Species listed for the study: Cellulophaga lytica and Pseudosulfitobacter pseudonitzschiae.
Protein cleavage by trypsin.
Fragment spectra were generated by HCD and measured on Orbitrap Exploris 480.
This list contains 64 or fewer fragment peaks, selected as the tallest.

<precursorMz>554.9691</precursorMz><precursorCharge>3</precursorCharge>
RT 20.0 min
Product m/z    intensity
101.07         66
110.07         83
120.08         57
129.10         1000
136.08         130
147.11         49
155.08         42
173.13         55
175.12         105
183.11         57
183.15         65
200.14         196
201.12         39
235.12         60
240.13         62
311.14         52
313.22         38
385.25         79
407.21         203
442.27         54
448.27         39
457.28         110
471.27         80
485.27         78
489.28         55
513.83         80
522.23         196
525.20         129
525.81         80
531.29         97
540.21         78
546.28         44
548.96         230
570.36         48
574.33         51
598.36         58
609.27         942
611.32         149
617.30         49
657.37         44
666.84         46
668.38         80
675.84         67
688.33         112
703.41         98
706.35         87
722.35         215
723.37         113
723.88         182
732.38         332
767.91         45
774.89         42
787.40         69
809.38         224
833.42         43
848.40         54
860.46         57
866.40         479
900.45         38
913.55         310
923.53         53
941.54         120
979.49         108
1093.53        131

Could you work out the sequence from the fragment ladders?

The neutral mass calculated from the precursor m/z 554.9691 and charge 3+ is 1661.885 Da.

y series, read from the C-terminus, starting from water plus a proton (19.018):
y1 175.12: +156.10 = R
y3 407.21: +232.09 = perhaps M + T (order unknown)
y4 522.23: +115.02 = D
y5 609.27: +87.04 = S
y6 722.35: +113.08 = L/I
y7 809.38: +87.03 = S
y8 866.40: +57.02 = G
y9 979.49: +113.09 = L/I
y10 1093.53: +114.04 = N
Interval from the last y ion to the full peptide (MH+): 569.36 = a stretch of undetermined residues

From the N-terminus, the b series, with one proton (1.007) as its origin:
b2 200.14: +199.13 = perhaps A + K (order unknown)
b3 313.22: +113.08 = L/I
b4 442.27: +129.05 = E
b5 570.36: +128.09 = K
b? 941.54: +371.18 = a stretch of undetermined residues

That gives [199.13]LEKNLGSLSD[232.09]R; these steps do not settle the rest. Read L as L or I.

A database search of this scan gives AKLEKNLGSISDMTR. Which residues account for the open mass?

199.13 = AK (calculated 199.132)
232.09 = MT (calculated 232.088)
Total: 1661.877 Da calculated, 1661.885 Da from the precursor.

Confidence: 0.99
Peak assignments: 173.13 -> int SI-28 | 175.12 -> y1 | 183.11 -> b2-17 | 200.14 -> b2 | 201.12 -> int SI | 313.22 -> b3 | 407.21 -> y3 | 442.27 -> b4 | 471.27 -> b9^2 | 485.27 -> int LEKN | 522.23 -> y4 | 531.29 -> y14^3 | 548.96 -> precursor-18^3 | 570.36 -> b5 | 609.27 -> y5 | 611.32 -> y11^2 | 666.84 -> y12-18^2 | 675.84 -> y12^2 | 722.35 -> y6 | 723.37 -> y13-18^2 | 723.88 -> y13-18^2 13C | 732.38 -> y13^2 | 809.38 -> y7 | 848.40 -> y8-18 | 866.40 -> y8 | 913.55 -> a9 | 923.53 -> b9-18 | 941.54 -> b9 | 979.49 -> y9 | 1093.53 -> y10